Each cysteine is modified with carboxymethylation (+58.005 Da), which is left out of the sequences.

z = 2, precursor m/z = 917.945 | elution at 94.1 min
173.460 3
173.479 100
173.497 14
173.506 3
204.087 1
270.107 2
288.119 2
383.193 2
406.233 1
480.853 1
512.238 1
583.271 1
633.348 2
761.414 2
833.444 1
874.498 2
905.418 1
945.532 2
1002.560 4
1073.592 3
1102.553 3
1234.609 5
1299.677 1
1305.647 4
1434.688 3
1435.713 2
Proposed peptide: DATLEACAGALQNLTASK
P(correct): 0.99
Bond coverage: 10 of 17 | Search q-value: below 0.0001 | From protein: Plakophilin-1 (PKP1, A0A8D0MVV2) | Location: 558-575 | Measured neutral mass: 1833.875 Da | Order not fixed by the main ion series: D1-T3, Q12-L14, T15-K18
Fragment ions: 406.233: y4, 761.414: y7, 874.498: y8, 945.532: y9, 1002.560: y10, 1073.592: y11, 1234.609: y12, 1305.647: y13, 1434.688: y14, 288.119: b3, 270.107: b3-H2O, 383.193: b4-H2O, 512.238: b5-H2O, 583.271: b6-H2O

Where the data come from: The biological source of the sample is Sus scrofa. The study compares the proteomes of decellularized extracellular matrix (dECM) biomaterials from two porcine tissue sources. Native vocal fold tissue, vocal fold dECM, and a commercial small intestinal submucosa dECM were each analysed in six runs. Experimental condition: material: vocal fold; treatment: native (not decellularized). The sample was digested using trypsin. Instrument | Orbitrap Fusion.